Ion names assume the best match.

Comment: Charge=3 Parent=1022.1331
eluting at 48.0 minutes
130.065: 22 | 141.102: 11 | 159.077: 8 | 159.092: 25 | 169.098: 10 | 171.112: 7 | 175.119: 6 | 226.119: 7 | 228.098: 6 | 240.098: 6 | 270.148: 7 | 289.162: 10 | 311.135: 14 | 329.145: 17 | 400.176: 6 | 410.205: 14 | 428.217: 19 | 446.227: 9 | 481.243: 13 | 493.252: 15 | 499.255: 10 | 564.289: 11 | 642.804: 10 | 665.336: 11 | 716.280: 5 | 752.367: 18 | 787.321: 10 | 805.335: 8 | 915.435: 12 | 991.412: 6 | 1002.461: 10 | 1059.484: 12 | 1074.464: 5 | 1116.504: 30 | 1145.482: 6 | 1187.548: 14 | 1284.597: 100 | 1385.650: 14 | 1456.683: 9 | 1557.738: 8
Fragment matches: 175.119 = y1, 289.162 = y3, 493.252 = y5, 564.289 = y6, 665.336 = y7, 752.367 = y8, 915.435 = y9, 1002.461 = y10, 1059.484 = y11, 1116.504 = y12, 1187.548 = y13, 1284.597 = y14, 642.804 = y14^2, 1385.650 = y15, 1456.683 = y16, 1557.738 = y17, 159.077 = b2, 446.227 = b5, 228.098 = b3-18, 329.145 = b4-18, 428.217 = b5-18, 499.255 = b6-18, 141.102 = int. AP-28, 169.098 = int. AP, 171.112 = int. VA, 226.119 = int. PAG, 159.092 = immonium W
What it could be:
- ASSTVAPSSSSGGSSAWTATPAGGSYSTAGFGGR	high
Theoretical neutral mass: 3063.3806 Da; Mass error: -1.0 ppm; Bonds covered: 17 of 33; Protein match: Allergen, putative (AFUA_3G02940, Q4WF99); Protein positions: 33-66; Cleavage: one end was not made by the enzyme

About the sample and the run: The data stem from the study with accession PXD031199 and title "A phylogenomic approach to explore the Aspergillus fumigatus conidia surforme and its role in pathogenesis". Experimental condition: material: conidial surface peptides (trypsin shaving); medium: potato dextrose agar. Proteins were cut into peptides with trypsin. Spectrometer: Q Exactive HF.